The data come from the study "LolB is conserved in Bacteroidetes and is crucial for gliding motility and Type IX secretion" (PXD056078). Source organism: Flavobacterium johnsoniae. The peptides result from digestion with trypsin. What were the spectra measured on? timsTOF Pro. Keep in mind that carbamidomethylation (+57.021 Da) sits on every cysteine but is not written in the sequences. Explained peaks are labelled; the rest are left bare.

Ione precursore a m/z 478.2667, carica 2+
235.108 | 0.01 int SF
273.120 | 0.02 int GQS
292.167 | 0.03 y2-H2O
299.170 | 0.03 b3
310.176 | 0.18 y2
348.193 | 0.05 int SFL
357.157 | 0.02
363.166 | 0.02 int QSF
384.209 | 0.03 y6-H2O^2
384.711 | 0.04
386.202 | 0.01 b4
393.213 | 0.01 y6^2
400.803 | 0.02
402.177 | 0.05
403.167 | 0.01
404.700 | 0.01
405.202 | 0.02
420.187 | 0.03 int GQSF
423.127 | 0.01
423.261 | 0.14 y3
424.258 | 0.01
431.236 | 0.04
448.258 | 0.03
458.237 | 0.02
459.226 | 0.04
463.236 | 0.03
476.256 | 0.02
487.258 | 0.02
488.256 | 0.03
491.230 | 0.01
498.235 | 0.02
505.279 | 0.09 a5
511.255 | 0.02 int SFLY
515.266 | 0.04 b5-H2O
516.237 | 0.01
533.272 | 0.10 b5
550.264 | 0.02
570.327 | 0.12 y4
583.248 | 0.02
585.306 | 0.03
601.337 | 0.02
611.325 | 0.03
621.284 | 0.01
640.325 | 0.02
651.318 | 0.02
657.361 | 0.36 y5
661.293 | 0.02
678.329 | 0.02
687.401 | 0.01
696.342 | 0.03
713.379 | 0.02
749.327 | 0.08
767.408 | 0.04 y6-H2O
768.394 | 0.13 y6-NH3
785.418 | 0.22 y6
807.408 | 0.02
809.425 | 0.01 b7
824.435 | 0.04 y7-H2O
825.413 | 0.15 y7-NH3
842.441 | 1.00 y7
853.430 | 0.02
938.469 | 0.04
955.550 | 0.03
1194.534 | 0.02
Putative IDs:
  LGQSFLYK, 0.99
Mods: none
Molecular formula: C46H70N10O12
Error: +1.4 ppm
Bond coverage: 7 of 7
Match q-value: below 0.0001
Residues the ladder does not order: none